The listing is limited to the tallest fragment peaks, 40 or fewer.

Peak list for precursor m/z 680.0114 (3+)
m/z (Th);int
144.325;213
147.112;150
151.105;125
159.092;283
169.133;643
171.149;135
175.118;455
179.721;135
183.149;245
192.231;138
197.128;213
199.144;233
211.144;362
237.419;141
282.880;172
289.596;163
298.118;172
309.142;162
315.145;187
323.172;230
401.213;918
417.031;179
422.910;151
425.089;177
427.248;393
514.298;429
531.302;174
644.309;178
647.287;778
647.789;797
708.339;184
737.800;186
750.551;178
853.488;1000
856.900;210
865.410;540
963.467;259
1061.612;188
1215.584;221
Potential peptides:
1) IPVWQQAC[Carbamidomethyl]SDPNKLPER, probability 0.90
Share of listed intensity explained: 37%; From protein: BAR/IMD domain-containing adapter protein 2 (BAIAP2, A0A671Z0D5); Protein's organism: Sparus aurata; Precursor neutral mass: 2037.012 Da; Order not fixed by the main ion series: I1-P2, V3-A7, C8-D10, P11-K13, P15-E16
Identified fragments: 159.092 imm. W | 175.118 y1 | 183.149 a2 | 211.144 b2 | 401.213 y3 | 427.248 y7^2 | 514.298 y4 | 853.488 y7 | 1215.584 y10

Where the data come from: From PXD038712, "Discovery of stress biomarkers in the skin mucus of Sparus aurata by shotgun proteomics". The analysed material came from Sparus aurata. Proteolysis: trypsin. The mass spectrometer was Q Exactive.